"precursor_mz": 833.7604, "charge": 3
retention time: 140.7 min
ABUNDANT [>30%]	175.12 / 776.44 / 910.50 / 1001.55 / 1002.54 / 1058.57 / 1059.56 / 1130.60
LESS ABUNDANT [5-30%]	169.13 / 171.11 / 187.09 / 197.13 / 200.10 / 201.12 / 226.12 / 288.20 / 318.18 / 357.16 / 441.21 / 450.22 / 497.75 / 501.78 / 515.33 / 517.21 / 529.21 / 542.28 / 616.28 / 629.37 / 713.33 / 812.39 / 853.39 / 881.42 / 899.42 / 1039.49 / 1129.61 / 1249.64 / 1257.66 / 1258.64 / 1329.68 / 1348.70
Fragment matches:
169.13 → internal-PV-CO
171.11 → internal-AV
175.12 → y1
197.13 → internal-PV
200.10 → internal-AQ
201.12 → internal-SL
226.12 → internal-AGP
288.20 → y2
501.78 → y8(2+)
515.33 → y4
529.21 → internal-PVC(cam)GD
616.28 → internal-PQ(deam)FNQ
629.37 → y5
776.44 → y6
853.39 → b9-H2O
1002.54 → y8
1039.49 → b11-H2O
1059.56 → y9
1130.60 → y10
1258.64 → y11
1329.68 → y12
Sequences that fit:
#1 SAPVC(cam)GDLAVSLAQAGPQ(deam)FNQVLR, probability 80%
#2 SAPVC(cam)GDLAVSLAQ(deam)AGPQFNQVLR, probability 5%
Precursor neutral mass: 2498.259 Da

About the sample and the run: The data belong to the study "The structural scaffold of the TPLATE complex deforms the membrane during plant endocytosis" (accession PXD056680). The sample originates from Arabidopsis thaliana. Proteolytic enzyme: trypsin.